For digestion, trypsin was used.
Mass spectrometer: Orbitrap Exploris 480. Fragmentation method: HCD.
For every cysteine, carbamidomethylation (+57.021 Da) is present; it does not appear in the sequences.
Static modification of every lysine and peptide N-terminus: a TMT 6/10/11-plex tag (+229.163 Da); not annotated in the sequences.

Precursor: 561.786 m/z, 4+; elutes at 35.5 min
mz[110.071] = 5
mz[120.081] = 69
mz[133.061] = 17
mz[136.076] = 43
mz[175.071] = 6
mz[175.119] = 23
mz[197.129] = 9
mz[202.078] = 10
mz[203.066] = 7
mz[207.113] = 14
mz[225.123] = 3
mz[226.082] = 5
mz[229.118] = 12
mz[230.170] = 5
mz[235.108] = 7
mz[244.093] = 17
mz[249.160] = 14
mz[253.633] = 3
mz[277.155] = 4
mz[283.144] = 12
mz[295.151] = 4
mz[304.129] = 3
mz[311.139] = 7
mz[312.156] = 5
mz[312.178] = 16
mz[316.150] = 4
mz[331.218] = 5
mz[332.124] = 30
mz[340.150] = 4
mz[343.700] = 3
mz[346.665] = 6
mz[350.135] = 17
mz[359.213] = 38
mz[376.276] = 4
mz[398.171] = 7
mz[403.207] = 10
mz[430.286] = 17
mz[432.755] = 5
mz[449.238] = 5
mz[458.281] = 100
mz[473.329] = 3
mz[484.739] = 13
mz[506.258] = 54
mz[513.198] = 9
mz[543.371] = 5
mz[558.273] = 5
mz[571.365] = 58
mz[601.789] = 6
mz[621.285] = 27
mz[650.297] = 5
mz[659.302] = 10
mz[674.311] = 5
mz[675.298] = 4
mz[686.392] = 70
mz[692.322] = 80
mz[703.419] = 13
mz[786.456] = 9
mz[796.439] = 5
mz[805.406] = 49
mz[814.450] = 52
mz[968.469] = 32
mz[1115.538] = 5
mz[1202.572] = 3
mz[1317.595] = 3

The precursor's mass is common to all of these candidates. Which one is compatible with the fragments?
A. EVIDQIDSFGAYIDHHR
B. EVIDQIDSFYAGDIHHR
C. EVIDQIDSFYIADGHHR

Answer: C (EVIDQIDSFYIADGHHR).

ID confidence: 0.99
Peak assignments:
ion	m/z
y1	175.119
y2	312.178
y3	449.238
y3++	225.123
y4	506.258
y4++	253.633
y5	621.285
y6	692.322
y6++	346.665
y7	805.406
y7++	403.207
y8	968.469
y8++	484.739
y9	1115.538
y9++	558.273
y10	1202.572
y10++	601.789
y11	1317.595
y11++	659.302
b1	359.213
b2	458.281
b3	571.365
b4	686.392
b5	814.450
y2-NH3	295.151
y6-H2O	674.311
y6-NH3	675.298
y11-H2O++	650.297
b5-H2O	796.439
a1	331.218
a2	430.286
a3	543.371
a5	786.456
int DS-CO	175.071
int DS	203.066
int SF-CO	207.113
int ID	229.118
int SF	235.108
int DQ	244.093
int YI-CO	249.160
int YI	277.155
int FY-CO	283.144
int FY	311.139
int IDS	316.150
int DSF-H2O	332.124
int DSF	350.135
int SFY	398.171
int DSFY	513.198
Imm-H	110.071
Imm-F	120.081
Imm-Y	136.076
whole tag	230.170